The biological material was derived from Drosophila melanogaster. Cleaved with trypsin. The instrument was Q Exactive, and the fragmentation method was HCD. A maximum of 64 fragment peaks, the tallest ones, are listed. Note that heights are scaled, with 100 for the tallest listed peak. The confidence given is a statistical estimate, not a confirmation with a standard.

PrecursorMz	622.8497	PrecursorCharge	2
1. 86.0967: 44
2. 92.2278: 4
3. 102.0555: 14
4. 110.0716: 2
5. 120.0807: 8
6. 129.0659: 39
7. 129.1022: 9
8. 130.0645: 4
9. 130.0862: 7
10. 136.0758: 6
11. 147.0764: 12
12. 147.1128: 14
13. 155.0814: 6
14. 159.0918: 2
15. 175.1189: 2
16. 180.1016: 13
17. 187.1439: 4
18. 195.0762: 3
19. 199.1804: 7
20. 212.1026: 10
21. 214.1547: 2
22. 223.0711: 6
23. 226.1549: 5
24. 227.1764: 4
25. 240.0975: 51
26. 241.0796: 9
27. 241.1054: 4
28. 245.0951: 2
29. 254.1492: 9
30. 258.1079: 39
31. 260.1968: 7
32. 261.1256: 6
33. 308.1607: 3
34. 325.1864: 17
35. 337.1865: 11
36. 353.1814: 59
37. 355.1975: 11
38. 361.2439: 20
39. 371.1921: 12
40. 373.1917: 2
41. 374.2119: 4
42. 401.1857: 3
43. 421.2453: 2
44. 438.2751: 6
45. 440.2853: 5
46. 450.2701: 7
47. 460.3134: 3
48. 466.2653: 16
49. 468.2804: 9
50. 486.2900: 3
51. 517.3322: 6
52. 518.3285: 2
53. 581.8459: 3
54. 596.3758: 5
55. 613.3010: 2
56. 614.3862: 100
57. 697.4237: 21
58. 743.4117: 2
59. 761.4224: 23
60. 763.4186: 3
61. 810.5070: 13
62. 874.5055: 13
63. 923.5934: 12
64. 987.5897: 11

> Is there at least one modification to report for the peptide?
Modified: yes (oxidation on M5).

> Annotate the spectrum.
Imm-L/I	86.0967
a1	102.0555
y1-H2O	129.1022
y1-NH3	130.0862
y1	147.1128
internal-PG	155.0814
internal-LL-CO	199.1804
internal-LL	227.1764
b2-H2O	240.0975
b2-NH3	241.0796
internal-M(ox)P	245.0951
internal-PGV	254.1492
b2	258.1079
y2	260.1968
internal-LM(ox)	261.1256
b3-H2O	353.1814
internal-PGVT	355.1975
y3	361.2439
b3	371.1921
internal-LLM(ox)	374.2119
internal-M(ox)PGV	401.1857
y4	460.3134
b4-H2O	466.2653
internal-PGVTL	468.2804
y5	517.3322
y6-H2O	596.3758
b5-H2O	613.3010
y6	614.3862
y7-CH4SO	697.4237
y7-H2O	743.4117
y7	761.4224
y8-CH4SO	810.5070
y8	874.5055
y9-CH4SO	923.5934
y9	987.5897

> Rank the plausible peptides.
EQLLM(ox)PGVTLK
Confidence: secure